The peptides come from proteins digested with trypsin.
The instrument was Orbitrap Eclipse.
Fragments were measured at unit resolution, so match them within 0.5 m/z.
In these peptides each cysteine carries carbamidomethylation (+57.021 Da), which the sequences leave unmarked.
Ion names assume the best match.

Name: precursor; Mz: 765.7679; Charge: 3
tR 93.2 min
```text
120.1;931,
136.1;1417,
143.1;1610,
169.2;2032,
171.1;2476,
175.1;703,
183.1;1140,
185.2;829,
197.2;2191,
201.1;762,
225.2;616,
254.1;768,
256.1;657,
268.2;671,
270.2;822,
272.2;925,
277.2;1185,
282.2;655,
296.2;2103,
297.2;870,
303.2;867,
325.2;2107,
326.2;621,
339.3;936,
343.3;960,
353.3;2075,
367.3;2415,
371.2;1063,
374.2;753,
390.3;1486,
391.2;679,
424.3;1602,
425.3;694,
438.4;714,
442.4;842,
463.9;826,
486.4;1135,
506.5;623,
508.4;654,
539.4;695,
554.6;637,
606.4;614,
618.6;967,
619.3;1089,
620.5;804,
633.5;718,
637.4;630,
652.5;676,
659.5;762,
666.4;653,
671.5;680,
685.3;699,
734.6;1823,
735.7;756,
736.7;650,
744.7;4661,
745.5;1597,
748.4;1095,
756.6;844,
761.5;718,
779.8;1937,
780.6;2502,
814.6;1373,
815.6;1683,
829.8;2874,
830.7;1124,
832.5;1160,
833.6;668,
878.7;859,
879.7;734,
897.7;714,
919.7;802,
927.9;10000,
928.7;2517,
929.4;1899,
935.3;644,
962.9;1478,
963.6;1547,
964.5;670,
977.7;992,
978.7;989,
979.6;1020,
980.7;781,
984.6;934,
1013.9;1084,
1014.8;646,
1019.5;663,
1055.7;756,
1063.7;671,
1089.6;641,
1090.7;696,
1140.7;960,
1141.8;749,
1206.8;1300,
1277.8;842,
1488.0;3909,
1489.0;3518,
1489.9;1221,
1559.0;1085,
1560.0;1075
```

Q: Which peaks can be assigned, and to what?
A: 303.2 (y2), 633.5 (y6), 761.5 (y7), 832.5 (y8), 979.6 (y9), 1206.8 (y11), 1277.8 (y12), 1488.0 (y14), 744.7 (y14^2+), 1559.0 (y15), 779.8 (y15^2+), 829.8 (y16^2+), 927.9 (y18^2+), 962.9 (y19^2+), 1013.9 (y20^2+), 171.1 (b2), 270.2 (b3), 371.2 (b4), 442.4 (b5), 539.4 (b6), 1089.6 (b12), 353.3 (b4-H2O), 424.3 (b5-H2O), 143.1 (a2), 343.3 (a4), 120.1 (imm F), 833.6 (y8 13C), 980.7 (y9 13C), 1489.0 (y14 13C), 1560.0 (y15 13C)

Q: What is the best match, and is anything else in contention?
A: AVVTAPVVAPLANLFAQAGSDRK (0.99)

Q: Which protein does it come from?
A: Kinesin motor domain-containing protein (TGME49_267370, S8EYX5), residues 819 to 841.

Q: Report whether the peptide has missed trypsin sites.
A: 1 in total, after R22.

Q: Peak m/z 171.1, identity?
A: m/z 171.1 is identified as b2, representing the first 2 residues (AV), charge 1+.